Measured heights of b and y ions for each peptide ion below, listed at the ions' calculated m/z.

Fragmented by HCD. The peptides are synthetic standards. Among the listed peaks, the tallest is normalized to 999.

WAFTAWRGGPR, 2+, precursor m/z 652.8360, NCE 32
175.119 314 (y1),
258.124 999 (b2),
272.172 46 (y2),
386.215 426 (y4),
400.220 69 (y7++),
405.192 226 (b3),
450.744 63 (y8++),
524.278 337 (y9++),
559.796 301 (y10++),
728.395 47 (y6),
799.432 78 (y7),
900.480 189 (y8),
919.457 131 (b7),
1047.548 126 (y9),
1130.553 124 (b10)

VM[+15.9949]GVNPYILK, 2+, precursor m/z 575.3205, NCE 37
147.113 463 (y1),
247.111 439 (b2),
260.197 593 (y2),
304.133 572 (b3),
317.202 19 (y5++),
373.281 329 (y3),
403.201 78 (b4),
517.244 226 (b5),
525.786 29 (y9++),
536.344 107 (y4),
614.297 113 (b6),
633.397 999 (y5),
747.440 519 (y6),
777.360 57 (b7),
846.508 105 (y7),
890.444 13 (b8),
903.530 751 (y8),
1050.565 65 (y9)

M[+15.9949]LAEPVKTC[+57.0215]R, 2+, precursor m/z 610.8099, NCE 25
175.119 84 (y1),
261.127 392 (b2),
332.164 342 (b3),
436.197 77 (y3),
461.206 284 (b4),
480.750 129 (y8++),
760.413 999 (y6),
889.456 258 (y7),
960.493 444 (y8)

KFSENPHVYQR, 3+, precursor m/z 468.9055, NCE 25
175.119 38 (y1),
276.171 27 (b2),
283.158 3 (y4++),
303.178 21 (y2),
351.688 48 (y5++),
400.214 185 (y6++),
420.704 117 (b7++),
457.236 150 (y7++),
466.241 229 (y3),
470.238 48 (b8++),
492.245 12 (b4),
521.757 50 (y8++),
551.769 13 (b9++),
565.273 565 (y9++),
606.288 36 (b5),
615.799 11 (b10++),
638.807 999 (y10++),
702.368 51 (y5),
703.341 37 (b6),
799.421 149 (y6),
840.400 19 (b7),
913.464 23 (y7),
1042.506 8 (y8),
1129.538 3 (y9)

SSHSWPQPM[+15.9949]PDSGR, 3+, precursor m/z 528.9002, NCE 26
175.119 20 (y1),
266.130 81 (y5++),
312.130 22 (b3),
319.172 127 (y3),
341.651 99 (b6++),
388.174 824 (y7++),
399.162 53 (b4),
405.680 204 (b7++),
454.206 154 (b8++),
500.729 14 (y9++),
527.724 27 (b9++),
531.252 999 (y5),
585.242 252 (b5),
678.288 63 (y6),
682.294 23 (b6),
775.340 550 (y7),
810.353 361 (b7)